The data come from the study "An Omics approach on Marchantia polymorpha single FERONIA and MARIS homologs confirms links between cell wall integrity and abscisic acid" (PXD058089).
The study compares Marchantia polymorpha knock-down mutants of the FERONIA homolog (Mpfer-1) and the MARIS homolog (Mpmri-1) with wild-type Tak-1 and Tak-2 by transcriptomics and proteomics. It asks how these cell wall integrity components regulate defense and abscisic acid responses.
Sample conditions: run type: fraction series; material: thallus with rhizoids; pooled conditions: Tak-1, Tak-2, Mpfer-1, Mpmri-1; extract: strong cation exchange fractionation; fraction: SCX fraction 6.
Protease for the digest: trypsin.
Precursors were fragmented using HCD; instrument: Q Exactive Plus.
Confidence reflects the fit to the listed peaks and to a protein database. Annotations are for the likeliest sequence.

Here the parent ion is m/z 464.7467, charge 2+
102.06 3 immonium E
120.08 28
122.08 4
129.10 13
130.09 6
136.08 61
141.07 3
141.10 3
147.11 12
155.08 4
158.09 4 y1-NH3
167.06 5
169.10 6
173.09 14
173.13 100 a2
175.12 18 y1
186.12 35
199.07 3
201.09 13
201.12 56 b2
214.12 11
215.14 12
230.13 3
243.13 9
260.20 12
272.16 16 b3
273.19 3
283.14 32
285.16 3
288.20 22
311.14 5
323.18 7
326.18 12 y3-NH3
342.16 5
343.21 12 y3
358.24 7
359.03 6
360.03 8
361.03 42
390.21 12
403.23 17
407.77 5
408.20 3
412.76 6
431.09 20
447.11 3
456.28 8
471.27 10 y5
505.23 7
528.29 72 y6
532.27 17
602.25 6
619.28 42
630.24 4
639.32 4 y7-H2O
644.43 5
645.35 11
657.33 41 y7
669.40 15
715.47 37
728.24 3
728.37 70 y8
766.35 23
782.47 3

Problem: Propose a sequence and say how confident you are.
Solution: SLAEGGAPAR
P(correct): 99%
Alternative assignments: none found

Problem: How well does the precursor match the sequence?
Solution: Error in ppm: +1.6 (calculated m/z 464.7460).

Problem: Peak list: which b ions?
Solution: b2 and b3.

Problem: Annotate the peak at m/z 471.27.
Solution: m/z 471.27 corresponds to y5, i.e. the last 5 residues (GAPAR), charge 1+.

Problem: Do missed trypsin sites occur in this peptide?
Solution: No.